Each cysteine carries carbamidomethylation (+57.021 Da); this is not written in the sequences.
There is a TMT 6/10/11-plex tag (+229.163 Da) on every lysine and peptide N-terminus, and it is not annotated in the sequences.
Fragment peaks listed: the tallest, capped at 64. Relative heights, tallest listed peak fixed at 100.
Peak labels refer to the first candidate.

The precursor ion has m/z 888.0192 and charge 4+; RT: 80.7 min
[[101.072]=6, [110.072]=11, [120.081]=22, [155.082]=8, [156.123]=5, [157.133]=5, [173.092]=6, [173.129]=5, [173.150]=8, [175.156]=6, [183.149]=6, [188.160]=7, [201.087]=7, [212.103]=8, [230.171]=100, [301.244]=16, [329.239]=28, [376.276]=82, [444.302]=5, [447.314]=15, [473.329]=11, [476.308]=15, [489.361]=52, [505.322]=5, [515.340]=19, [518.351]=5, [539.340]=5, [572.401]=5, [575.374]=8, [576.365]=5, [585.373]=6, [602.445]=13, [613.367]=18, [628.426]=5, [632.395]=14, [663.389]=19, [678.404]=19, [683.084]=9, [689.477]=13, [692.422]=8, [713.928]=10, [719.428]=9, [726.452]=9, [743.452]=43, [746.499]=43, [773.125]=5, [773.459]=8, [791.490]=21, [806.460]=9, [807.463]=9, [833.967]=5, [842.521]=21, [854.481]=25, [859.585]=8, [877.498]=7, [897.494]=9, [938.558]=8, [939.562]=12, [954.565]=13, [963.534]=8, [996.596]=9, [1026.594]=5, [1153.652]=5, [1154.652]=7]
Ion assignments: whole tag = 230.171, y1 = 376.276, y2 = 489.361, y5 = 746.499, b1 = 329.239, b16^3 = 854.481, imm(F) = 120.081, b3 = 613.367, a1 = 301.244, b2 = 476.308, y4 = 689.477, b6 = 954.565, y3 = 602.445, imm(H) = 110.072, b8^2 = 713.928, b4 = 726.452, b17^3 = 897.494, b14^3 iso1 = 773.459, y6 = 859.585, b12^3 = 692.422, a3 = 585.373, b14^3 = 773.125
Top candidate: VFHILDKDKSGFIEEDELGSILK
Posterior probability: 0.99
PTMs: only the fixed ones
Monoisotopic mass: 3548.0313 Da
Precursor error: +4.6 ppm
Explained intensity: 56%

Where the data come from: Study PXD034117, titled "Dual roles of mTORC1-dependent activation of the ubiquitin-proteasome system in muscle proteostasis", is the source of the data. Sample from Mus musculus. Sample conditions: material: skeletal muscle. The protein sample was treated with trypsin for digestion. Measurements were performed with Q Exactive HF as the instrument.